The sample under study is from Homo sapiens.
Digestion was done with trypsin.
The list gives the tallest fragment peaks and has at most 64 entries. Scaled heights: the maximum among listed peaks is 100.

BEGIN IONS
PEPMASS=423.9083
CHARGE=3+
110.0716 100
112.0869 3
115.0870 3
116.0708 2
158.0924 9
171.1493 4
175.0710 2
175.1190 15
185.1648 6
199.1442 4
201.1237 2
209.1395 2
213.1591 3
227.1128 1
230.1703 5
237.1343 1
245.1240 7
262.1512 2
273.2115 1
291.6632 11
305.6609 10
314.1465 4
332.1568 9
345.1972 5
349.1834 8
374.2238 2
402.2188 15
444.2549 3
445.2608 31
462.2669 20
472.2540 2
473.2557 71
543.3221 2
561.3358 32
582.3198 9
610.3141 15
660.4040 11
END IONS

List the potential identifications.
(+229.16)-DGAHVVISSR
How sure: 99%

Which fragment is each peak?
imm H = 110.0716; b3 = 473.2557; y5 = 561.3358; a3 = 445.2608; y4 = 462.2669; b4 = 610.3141; b2 = 402.2188; y1 = 175.1190; y6 = 660.4040; b4^2 = 305.6609; a4 = 582.3198; y1-17 = 158.0924; y3-17 = 332.1568; y3 = 349.1834; y2-17 = 245.1240; int(VI-28) = 185.1648; intact tag = 230.1703; b1 = 345.1972; int(VV-28) = 171.1493; int(VV) = 199.1442; imm R-17 = 112.0869; int(VI) = 213.1591; y4-18 = 444.2549; int(SS) = 175.0710; y5-18 = 543.3221; y2 = 262.1512; int(HV-28) = 209.1395; int(IS) = 201.1237; a2 = 374.2238; int(HV) = 237.1343

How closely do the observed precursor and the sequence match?
Against the calculated m/z of 423.9086, the error is -0.7 ppm.

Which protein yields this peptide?
Dehydrogenase/reductase SDR family member 2, mitochondrial (DHRS2, Q13268), residues 59 to 68.

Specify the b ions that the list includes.
b1, b2, b3 and b4.

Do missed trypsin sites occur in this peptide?
None.